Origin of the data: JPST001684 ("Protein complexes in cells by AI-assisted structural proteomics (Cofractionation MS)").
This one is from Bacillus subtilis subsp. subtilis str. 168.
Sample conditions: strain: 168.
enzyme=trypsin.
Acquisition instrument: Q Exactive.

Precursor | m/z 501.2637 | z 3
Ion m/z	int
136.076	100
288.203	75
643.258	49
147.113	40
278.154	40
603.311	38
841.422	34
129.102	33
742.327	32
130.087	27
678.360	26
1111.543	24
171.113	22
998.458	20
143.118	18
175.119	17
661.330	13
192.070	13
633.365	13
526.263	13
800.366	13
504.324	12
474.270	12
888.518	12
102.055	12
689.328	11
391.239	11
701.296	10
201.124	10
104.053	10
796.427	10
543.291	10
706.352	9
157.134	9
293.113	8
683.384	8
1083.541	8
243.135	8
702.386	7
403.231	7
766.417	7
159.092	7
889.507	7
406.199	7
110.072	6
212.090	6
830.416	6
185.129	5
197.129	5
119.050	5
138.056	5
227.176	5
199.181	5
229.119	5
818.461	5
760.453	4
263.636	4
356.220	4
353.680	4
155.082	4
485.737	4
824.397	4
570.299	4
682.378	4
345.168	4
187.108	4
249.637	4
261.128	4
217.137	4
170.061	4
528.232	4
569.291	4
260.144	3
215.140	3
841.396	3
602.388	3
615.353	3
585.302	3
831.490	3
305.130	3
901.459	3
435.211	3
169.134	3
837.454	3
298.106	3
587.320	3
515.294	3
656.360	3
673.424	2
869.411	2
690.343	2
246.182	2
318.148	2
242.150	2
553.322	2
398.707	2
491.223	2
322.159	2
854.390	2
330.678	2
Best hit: KREEYYELIMK
Match probability: 99%
Monoisotopic mass: 1500.7647 Da
Mass error: +3.1 ppm
Share of listed intensity explained: 47%
Cleavages seen: 7 of 10
Protein match: Ribonuclease HII (rnhB, O31744)
Protein positions: 115-125
Species: Bacillus subtilis
Residues the ladder does not order: K1-E4
Ion assignments: 102.06 -> E immonium, 104.05 -> M immonium, 129.10 -> y1-H2O, 130.09 -> y1-NH3, 136.08 -> Y immonium, 147.11 -> y1, 260.14 -> y2-H2O, 261.13 -> y2-NH3, 263.64 -> b4-NH3²⁺, 278.15 -> y2, 345.17 -> b5-NH3²⁺, 353.68 -> b5²⁺, 356.22 -> internal ELI, 391.24 -> y3, 406.20 -> internal YEL, 435.21 -> b6²⁺, 491.22 -> b7-NH3²⁺, 504.32 -> y4, 515.29 -> a4, 526.26 -> b4-NH3, 543.29 -> b4, 615.35 -> y5-H2O, 633.37 -> y5, 678.36 -> a5, 689.33 -> b5-NH3, 706.35 -> b5, 796.43 -> y6, 841.42 -> a6, 869.41 -> b6, 998.46 -> b7, 1111.54 -> b8